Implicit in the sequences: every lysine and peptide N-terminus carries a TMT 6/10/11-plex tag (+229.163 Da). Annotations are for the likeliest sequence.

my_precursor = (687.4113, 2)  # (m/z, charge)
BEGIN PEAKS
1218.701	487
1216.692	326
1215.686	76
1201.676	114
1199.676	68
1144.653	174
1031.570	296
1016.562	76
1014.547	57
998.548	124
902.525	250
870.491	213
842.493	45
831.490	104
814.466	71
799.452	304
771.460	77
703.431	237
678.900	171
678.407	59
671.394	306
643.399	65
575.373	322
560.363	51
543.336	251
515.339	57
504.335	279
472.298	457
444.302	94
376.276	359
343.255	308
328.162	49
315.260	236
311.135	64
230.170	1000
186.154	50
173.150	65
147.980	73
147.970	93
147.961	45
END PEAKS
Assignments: 376.28: y1 +K, 504.34: y2 +Q, 575.37: y3 +A, 703.43: y4 +Q, 831.49: y5 +Q, 902.53: y6 +A, 1031.57: y7 +E, 343.26: b1 +I, 472.30: b2 +E, 543.34: b3 +A, 671.39: b4 +Q, 799.45: b5 +Q, 870.49: b6 +A, 998.55: b7 +Q, 814.47: y5-17, 1014.55: y7-17, 315.26: a1, 444.30: a2, 515.34: a3, 643.40: a4, 771.46: a5, 842.49: a6, 678.41: p-18^2, 678.90: p-17^2, 328.16: AQQ internal, 230.17: whole tag
Peptide matches:
* IEAQQAQK	0.99
Chemical formula: C54[13C]8H106N14[15N]2O18
Precursor error: +0.0 ppm
Stretches of unproven order: none

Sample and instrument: Source species: Canis lupus familiaris. Experimental condition: strain: MDCK-II. Protein digestion was performed with trypsin. Data were collected on Orbitrap Fusion Lumos.